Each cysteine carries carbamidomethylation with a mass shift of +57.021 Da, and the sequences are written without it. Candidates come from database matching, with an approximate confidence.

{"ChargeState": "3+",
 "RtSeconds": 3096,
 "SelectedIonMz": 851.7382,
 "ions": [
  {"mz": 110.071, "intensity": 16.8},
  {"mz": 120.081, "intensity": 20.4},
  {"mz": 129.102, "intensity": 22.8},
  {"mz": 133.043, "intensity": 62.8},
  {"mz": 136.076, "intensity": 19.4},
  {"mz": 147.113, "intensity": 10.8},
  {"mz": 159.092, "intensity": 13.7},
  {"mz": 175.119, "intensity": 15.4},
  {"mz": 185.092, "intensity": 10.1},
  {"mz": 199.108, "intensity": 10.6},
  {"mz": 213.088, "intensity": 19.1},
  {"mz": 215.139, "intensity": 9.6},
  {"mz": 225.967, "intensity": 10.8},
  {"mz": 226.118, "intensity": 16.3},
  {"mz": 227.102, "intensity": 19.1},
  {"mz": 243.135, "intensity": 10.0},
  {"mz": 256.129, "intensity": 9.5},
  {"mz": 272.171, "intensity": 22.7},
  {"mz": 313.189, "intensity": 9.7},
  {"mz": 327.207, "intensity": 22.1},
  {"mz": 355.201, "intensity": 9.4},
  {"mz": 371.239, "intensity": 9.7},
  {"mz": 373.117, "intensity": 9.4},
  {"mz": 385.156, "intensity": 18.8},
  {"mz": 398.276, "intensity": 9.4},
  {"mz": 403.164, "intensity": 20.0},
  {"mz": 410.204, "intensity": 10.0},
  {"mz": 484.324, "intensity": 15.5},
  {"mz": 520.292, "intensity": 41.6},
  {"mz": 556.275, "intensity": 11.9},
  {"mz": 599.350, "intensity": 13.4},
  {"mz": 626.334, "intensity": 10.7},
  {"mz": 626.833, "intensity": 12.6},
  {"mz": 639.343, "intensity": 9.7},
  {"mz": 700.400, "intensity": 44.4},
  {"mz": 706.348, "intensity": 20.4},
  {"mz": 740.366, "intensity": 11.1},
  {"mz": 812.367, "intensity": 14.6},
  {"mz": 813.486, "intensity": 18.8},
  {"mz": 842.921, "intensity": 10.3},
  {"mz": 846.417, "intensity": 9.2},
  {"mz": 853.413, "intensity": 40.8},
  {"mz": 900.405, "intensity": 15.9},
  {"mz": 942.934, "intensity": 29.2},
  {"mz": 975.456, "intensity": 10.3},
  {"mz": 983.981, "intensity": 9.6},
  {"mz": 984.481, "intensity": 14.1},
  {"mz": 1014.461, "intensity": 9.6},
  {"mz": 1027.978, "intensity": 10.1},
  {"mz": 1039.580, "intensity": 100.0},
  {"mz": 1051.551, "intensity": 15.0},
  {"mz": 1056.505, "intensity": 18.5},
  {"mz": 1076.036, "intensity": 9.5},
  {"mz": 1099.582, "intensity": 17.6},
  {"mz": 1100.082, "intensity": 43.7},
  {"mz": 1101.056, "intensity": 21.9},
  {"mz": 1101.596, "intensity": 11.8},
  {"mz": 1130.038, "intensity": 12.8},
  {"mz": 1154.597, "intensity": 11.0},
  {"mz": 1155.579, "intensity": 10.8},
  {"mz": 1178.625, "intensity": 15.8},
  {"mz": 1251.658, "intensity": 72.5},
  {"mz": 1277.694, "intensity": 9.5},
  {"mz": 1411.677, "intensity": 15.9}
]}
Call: ELCPSPQTTQCPDPEITDIVPR 0.99
Calculated monoisotopic mass: 2552.1887 Da; Explained intensity: 59%; Cleavages seen: 16 of 21; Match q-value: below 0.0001; Stretches of unproven order: E1-L2, P4-S5, P6-Q7, P14-E15
Annotated peaks:
imm C(cam)	133.043
y1	175.119
internal PS	185.092
internal PE-CO	199.108
internal PD	213.088
a2	215.139
internal PQ	226.118
internal PE	227.102
b2	243.135
y2	272.171
y3	371.239
internal CPD	373.117
b3-H2O	385.156
b3	403.164
internal PSPQ	410.204
y4	484.324
y9²⁺	520.292
internal PQTTQ	556.275
y5	599.350
y11²⁺	626.334
y11²⁺ isotope	626.833
y6	700.400
y12²⁺	706.348
b7	812.367
y7	813.486
y17-NH3²⁺	975.456
y17²⁺	983.981
y17²⁺ isotope	984.481
b9	1014.461
y9	1039.580
y10	1154.597
y11	1251.658
y12	1411.677

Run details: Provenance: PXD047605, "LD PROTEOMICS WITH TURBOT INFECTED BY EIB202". The sample was taken from Scophthalmus maximus. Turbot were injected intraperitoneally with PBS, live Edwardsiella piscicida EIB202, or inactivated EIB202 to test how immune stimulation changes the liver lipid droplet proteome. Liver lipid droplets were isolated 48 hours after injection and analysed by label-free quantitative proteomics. Experimental condition: material: liver lipid droplets; time: 48 hours post-injection; treatment: PBS injection (control). Proteolysis: trypsin. Spectra from Q Exactive HF, fragmentation method HCD.